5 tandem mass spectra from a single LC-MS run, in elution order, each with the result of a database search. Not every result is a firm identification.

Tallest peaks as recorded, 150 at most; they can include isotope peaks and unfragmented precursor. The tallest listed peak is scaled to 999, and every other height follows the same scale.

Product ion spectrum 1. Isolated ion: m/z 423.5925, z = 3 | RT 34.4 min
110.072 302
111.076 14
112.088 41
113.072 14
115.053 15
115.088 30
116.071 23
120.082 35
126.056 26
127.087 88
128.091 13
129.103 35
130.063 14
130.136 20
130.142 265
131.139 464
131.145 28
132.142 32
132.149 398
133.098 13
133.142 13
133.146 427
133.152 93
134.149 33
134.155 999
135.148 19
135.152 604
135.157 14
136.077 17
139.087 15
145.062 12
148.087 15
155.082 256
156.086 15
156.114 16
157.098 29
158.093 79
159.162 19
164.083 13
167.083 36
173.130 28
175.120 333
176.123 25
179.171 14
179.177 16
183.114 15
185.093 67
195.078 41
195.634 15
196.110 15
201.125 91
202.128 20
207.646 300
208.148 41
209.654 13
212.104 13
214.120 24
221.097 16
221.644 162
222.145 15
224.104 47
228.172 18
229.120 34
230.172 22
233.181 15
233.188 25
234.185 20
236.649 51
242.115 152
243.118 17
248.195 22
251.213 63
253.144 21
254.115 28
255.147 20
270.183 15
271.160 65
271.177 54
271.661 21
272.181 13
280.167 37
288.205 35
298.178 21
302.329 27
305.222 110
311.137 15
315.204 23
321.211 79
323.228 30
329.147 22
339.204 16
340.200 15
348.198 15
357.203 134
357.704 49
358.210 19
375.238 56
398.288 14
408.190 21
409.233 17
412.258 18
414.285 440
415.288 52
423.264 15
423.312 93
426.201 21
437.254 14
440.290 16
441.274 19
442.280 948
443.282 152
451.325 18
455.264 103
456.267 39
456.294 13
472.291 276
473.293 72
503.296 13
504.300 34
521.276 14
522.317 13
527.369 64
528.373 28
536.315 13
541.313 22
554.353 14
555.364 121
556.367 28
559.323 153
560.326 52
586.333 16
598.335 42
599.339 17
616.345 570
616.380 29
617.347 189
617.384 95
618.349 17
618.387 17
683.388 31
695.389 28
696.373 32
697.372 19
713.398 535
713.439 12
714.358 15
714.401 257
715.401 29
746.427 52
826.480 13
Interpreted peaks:
y1 175.120
y2 288.205
y3 375.238
y4 472.291
y4(2+) 236.649
y5 559.323
y5(2+) 280.167
y6 616.345
y7 713.398
y7(2+) 357.203
y8 826.480
b1 442.280
b1(2+) 221.644
b2 555.364
y1-17 158.093
y2-17 271.177
y4-17 455.264
y5-18 541.313
y5-18(2+) 271.160
y6-18 598.335
y7-18 695.389
y7-17 696.373
y7-18(2+) 348.198
a1 414.285
a2 527.369
PG-28 internal 127.087
GS internal 145.062
PG internal 155.082
SP-28 internal 157.098
SP-18 internal 167.083
SI-28 internal 173.130
SI-18 internal 183.114
SP internal 185.093
SI internal 201.125
PGS-18 internal 224.104
PGS internal 242.115
PSI internal 298.178
GSPS internal 329.147
PGSPS internal 426.201
imm H 110.072
imm R-17 112.088
reporter ion 130.136
reporter ion 130.142
reporter ion 131.139
reporter ion 131.145
reporter ion 132.142
reporter ion 132.149
reporter ion 133.142
reporter ion 133.146
reporter ion 133.152
reporter ion 134.149
reporter ion 134.155
reporter ion 135.148
reporter ion 135.152
reporter ion 135.157
imm H M+1 111.076
PG-28 internal M+1 128.091
PG internal M+1 156.086
y1 M+1 176.123
SI internal M+1 202.128
b1(2+) M+1 222.145
PGS internal M+1 243.118
y5-18(2+) M+1 271.661
y2-17 M+1 272.181
y7(2+) M+1 357.704
a1 M+1 415.288
b1 M+1 443.282
y4-17 M+1 456.267
y4 M+1 473.293
a2 M+1 528.373
b2 M+1 556.367
y5 M+1 560.326
y6-18 M+1 599.339
y6 M+1 617.347
y6 M+2 618.349
y7-17 M+1 697.372
y7 M+1 714.401
y7 M+2 715.401
Peptide: [+304.2071]-HLPGSPSIR via the M+1 peak
Confidence: secure, 99%
Other contenders: none
PTMs: a TMTpro tag on the N-terminus
Source protein: Ankyrin-2 (Ank2, Q8C8R3)
Location: 1896-1904
Order not fixed by the main ion series: none

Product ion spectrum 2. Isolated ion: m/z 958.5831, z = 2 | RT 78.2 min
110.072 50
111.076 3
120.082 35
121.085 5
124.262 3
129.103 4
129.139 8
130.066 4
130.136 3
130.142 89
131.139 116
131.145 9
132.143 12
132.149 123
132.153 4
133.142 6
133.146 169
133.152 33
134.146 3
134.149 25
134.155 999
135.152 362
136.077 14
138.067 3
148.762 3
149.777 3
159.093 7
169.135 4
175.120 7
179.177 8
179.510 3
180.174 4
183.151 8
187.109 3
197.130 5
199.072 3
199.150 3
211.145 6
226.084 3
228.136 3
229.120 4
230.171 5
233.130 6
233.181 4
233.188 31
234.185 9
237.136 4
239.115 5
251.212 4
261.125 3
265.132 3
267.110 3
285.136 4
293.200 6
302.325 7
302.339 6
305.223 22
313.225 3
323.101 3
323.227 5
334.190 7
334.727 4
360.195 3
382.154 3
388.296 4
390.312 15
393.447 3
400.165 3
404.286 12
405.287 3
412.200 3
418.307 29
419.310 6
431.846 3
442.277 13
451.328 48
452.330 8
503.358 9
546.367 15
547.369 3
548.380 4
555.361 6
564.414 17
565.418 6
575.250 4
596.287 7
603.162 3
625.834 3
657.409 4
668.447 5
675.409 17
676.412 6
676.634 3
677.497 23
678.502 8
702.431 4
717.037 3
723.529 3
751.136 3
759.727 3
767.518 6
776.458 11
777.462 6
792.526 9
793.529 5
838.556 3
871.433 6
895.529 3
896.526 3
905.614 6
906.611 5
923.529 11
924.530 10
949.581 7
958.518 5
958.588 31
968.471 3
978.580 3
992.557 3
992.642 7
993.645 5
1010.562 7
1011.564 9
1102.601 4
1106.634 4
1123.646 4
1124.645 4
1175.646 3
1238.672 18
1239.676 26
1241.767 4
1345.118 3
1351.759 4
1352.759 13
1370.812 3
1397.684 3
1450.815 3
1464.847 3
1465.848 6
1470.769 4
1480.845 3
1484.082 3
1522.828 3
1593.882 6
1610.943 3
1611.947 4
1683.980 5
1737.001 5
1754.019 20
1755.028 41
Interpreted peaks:
y1 451.328
y2 564.414
y3 677.497
y4 792.526
y5 905.614
y6 992.642
b1 418.307
b2 546.367
b3 675.409
b4 776.458
b5 923.529
b6 1010.562
b7 1123.646
b8 1238.672
b9 1351.759
b10 1464.847
y10-17 1480.845
b6-18 992.557
b7-17 1106.634
a1 390.312
a5 895.529
p-17(2+) 949.581
imm F 120.082
reporter ion 129.139
reporter ion 130.136
reporter ion 130.142
reporter ion 131.139
reporter ion 131.145
reporter ion 132.143
reporter ion 132.149
reporter ion 132.153
reporter ion 133.142
reporter ion 133.146
reporter ion 133.152
reporter ion 134.146
reporter ion 134.149
reporter ion 134.155
reporter ion 135.152
imm F M+1 121.085
b1 M+1 419.310
y1 M+1 452.330
b2 M+1 547.369
y2 M+1 565.418
b3 M+1 676.412
y3 M+1 678.502
b4 M+1 777.462
y4 M+1 793.529
a5 M+1 896.526
y5 M+1 906.611
b5 M+1 924.530
y6 M+1 993.645
b6 M+1 1011.564
b7 M+1 1124.645
b8 M+1 1239.676
b9 M+1 1352.759
b10 M+1 1465.848
Peptide: [+304.2071]-LQETFSLDLLK[+304.2071] via the M+1 peak
Confidence: secure, 99%
Other contenders: none
PTMs: a TMTpro tag on the N-terminus and a TMTpro tag on K11
Source protein: Large ribosomal subunit protein mL44 (Mrpl44, Q9CY73)
Location: 79-89
Order not fixed by the main ion series: none

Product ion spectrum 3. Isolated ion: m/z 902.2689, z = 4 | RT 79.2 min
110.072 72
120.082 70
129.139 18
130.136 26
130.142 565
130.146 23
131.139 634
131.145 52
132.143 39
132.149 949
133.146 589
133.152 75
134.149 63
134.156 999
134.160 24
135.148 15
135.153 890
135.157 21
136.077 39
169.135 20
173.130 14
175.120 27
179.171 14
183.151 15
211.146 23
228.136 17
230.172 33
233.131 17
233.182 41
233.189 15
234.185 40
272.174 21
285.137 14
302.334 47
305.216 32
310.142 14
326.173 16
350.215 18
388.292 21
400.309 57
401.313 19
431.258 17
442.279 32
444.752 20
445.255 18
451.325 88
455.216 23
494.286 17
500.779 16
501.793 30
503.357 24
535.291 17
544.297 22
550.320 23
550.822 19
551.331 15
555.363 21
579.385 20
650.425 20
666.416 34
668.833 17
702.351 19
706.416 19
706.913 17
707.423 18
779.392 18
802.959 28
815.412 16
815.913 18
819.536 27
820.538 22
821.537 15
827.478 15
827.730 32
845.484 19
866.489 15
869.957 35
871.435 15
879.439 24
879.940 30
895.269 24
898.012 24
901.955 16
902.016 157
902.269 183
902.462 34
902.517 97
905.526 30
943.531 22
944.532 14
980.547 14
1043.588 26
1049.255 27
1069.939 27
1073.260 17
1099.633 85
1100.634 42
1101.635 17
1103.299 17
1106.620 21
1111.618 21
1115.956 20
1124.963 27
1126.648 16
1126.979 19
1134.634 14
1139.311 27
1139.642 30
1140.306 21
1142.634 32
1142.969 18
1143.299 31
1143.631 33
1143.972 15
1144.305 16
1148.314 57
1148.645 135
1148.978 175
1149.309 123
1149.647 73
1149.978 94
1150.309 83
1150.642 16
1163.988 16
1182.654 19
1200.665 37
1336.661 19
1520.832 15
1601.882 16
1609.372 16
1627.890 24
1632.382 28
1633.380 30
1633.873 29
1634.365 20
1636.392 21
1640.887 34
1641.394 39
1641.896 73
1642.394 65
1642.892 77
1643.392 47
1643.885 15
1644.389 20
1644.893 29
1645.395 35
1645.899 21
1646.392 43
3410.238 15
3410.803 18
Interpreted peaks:
y1 175.120
y9 905.526
y10(2+) 501.793
y11 1099.633
y11(2+) 550.320
b1 442.279
b4(2+) 350.215
b7(2+) 500.779
b8(2+) 544.297
b9 1200.665
y9-17(2+) 444.752
b8-18(2+) 535.291
b9-18 1182.654
imm H 110.072
whole tag 305.216
reporter ion 129.139
reporter ion 130.136
reporter ion 130.142
reporter ion 130.146
reporter ion 131.139
reporter ion 131.145
reporter ion 132.143
reporter ion 132.149
reporter ion 133.146
reporter ion 133.152
reporter ion 134.149
reporter ion 134.156
reporter ion 134.160
reporter ion 135.148
reporter ion 135.153
reporter ion 135.157
y9-17(2+) M+1 445.255
y11(2+) M+1 550.822
y11 M+1 1100.634
y11 M+2 1101.635
Peptide: [+304.2071]-HGLSSVDSLPLDELPSTVQLLPPPTPVPAPAR via the M+1 peak
Confidence: probable, 85%
Other contenders: none
PTMs: a TMTpro tag on the N-terminus
Source protein: Proline-rich transmembrane protein 3 (Prrt3, Q6PE13)
Location: 913-944
Order not fixed by the main ion series: G2-S4, S5-D7, P10-L21, P24-A31

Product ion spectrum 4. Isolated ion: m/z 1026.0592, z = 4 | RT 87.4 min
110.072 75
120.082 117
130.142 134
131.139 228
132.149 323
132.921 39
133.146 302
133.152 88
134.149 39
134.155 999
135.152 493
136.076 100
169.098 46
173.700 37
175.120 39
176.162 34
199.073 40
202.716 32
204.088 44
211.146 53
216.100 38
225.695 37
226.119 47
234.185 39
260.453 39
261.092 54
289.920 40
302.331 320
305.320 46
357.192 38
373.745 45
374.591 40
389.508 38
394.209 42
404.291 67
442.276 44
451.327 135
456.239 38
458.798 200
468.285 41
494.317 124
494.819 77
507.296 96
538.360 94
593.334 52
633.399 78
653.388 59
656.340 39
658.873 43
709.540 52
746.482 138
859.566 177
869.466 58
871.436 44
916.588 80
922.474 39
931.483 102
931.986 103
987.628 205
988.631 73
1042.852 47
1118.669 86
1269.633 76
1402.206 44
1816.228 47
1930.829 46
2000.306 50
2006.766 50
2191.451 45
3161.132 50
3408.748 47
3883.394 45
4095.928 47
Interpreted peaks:
y1 451.327
y2 538.360
y3 653.388
y5 869.466
y10 1269.633
y16(2+) 931.483
b1 404.291
b3 633.399
b4 746.482
b5 859.566
b6 916.588
b7 987.628
b8 1118.669
GPA internal 226.119
PAGPAL internal 507.296
PN[+0.9840]GPLL internal 593.334
reporter ion 130.142
reporter ion 131.139
reporter ion 132.149
reporter ion 133.146
reporter ion 133.152
reporter ion 134.149
reporter ion 134.155
reporter ion 135.152
y16(2+) M+1 931.986
b7 M+1 988.631
Peptide: [+304.2071]-VTQILGAMESQVGGGPAGPALPN[+0.9840]GPLLGTNGATDDSK[+304.2071] via the M+1 peak
Confidence: favoured, 65%
Other contenders: [+304.2071]-VTQILGAMESQVGGGPAGPALPNGPLLGTNGATDDSK[+304.2071] via the M+2 peak, outside chance, 20%
The extra dalton could be deamidation or an isotope peak.
Source protein: ELAV-like protein 3 (Elavl3, Q60900)
Location: 2-38

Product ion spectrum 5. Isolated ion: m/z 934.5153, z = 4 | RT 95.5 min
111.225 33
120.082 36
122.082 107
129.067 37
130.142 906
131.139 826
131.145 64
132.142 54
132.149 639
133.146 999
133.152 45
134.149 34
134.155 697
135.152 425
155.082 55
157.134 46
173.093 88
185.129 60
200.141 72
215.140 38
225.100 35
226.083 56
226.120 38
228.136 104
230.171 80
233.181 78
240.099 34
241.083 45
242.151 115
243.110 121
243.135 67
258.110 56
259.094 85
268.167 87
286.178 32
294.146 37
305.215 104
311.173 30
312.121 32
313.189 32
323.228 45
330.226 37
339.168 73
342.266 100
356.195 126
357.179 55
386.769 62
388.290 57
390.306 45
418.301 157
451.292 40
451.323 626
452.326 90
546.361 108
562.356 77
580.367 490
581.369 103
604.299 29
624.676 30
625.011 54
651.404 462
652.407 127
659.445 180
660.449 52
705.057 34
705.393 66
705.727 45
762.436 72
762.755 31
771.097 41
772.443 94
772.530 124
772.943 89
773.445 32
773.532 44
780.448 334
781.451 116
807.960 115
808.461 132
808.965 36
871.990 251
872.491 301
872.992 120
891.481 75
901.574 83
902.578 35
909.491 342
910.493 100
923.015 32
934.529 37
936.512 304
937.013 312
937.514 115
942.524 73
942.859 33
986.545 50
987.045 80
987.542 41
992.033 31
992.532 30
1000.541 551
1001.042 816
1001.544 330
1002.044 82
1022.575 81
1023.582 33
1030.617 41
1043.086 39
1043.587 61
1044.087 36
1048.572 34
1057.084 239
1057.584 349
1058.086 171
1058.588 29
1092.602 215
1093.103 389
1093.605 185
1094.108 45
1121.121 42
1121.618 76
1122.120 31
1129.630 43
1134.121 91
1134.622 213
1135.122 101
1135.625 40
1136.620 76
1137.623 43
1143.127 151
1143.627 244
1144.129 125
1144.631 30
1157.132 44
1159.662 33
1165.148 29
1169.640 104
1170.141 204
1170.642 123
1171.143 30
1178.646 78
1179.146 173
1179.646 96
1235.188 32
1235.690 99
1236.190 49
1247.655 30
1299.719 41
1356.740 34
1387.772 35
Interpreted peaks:
y1 451.323
y2 580.367
y3 651.404
y4 780.448
y5 909.491
y6 1022.575
y7 1136.620
b1 418.301
b2 546.361
b3 659.445
b4 772.530
b5 901.574
b6 1030.617
b7 1159.662
b9 1387.772
b10(2+) 772.443
b11(2+) 807.960
b12(2+) 871.990
b13(2+) 936.512
b14(2+) 1000.541
b15(2+) 1057.084
b16(2+) 1092.602
b17(2+) 1143.127
b18(2+) 1178.646
b19(2+) 1235.188
b20(2+) 1299.719
b21(2+) 1356.740
y2-18 562.356
y4-18 762.436
y5-18 891.481
y8-18 1247.655
b14-17(2+) 992.033
b15-17(2+) 1048.572
b17-18(2+) 1134.121
b17-17(2+) 1134.622
b18-18(2+) 1169.640
b18-17(2+) 1170.141
a1 390.306
AT-18 internal 155.082
LA-28 internal 157.134
AT internal 173.093
LA internal 185.129
NL-28 internal 200.141
LE-28 internal 215.140
NL internal 228.136
QE-18 internal 240.099
EE-18 internal 241.083
QL internal 242.151
LE internal 243.135
QE internal 258.110
EE internal 259.094
LAT-18 internal 268.167
LAT internal 286.178
QLA internal 313.189
LQ[+0.9840]N internal 357.179
whole tag 305.215
reporter ion 130.142
reporter ion 131.139
reporter ion 131.145
reporter ion 132.142
reporter ion 132.149
reporter ion 133.146
reporter ion 133.152
reporter ion 134.149
reporter ion 134.155
reporter ion 135.152
y1 M+1 452.326
y2 M+1 581.369
y3 M+1 652.407
b3 M+1 660.449
b10(2+) M+1 772.943
b10(2+) M+2 773.445
b4 M+1 773.532
y4 M+1 781.451
b11(2+) M+1 808.461
b11(2+) M+2 808.965
b12(2+) M+1 872.491
b12(2+) M+2 872.992
b5 M+1 902.578
y5 M+1 910.493
b13(2+) M+1 937.013
b13(2+) M+2 937.514
b14-17(2+) M+1 992.532
b14(2+) M+1 1001.042
b14(2+) M+2 1001.544
b14(2+) M+3 1002.044
y6 M+1 1023.582
b15(2+) M+1 1057.584
b15(2+) M+2 1058.086
b15(2+) M+3 1058.588
b16(2+) M+1 1093.103
b16(2+) M+2 1093.605
b16(2+) M+3 1094.108
b17-17(2+) M+1 1135.122
b17-17(2+) M+2 1135.625
y7 M+1 1137.623
b17(2+) M+1 1143.627
b17(2+) M+2 1144.129
b17(2+) M+3 1144.631
b18-17(2+) M+1 1170.642
b18-17(2+) M+2 1171.143
b18(2+) M+1 1179.146
b18(2+) M+2 1179.646
b19(2+) M+1 1235.690
b19(2+) M+2 1236.190
Peptide: [+304.2071]-IQLLEEELDRAQEQLATALQ[+0.9840]NLEEAEK[+304.2071] via the M+1 peak
Confidence: favoured, 65%
Other contenders: [+304.2071]-IQLLEEELDRAQEQLATALQNLEEAEK[+304.2071] via the M+2 peak, outside chance, 20%
The extra dalton could be deamidation or an isotope peak.
Source protein: Tropomyosin alpha-4 chain (Tpm4, Q6IRU2)
Location: 56-82

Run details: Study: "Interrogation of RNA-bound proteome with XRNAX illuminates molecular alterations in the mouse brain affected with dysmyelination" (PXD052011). Sample origin: Mus musculus. Conditions of this sample: material: whole brain. Protein digestion was performed with trypsin. Which instrument and fragmentation? Q Exactive HF-X and HCD.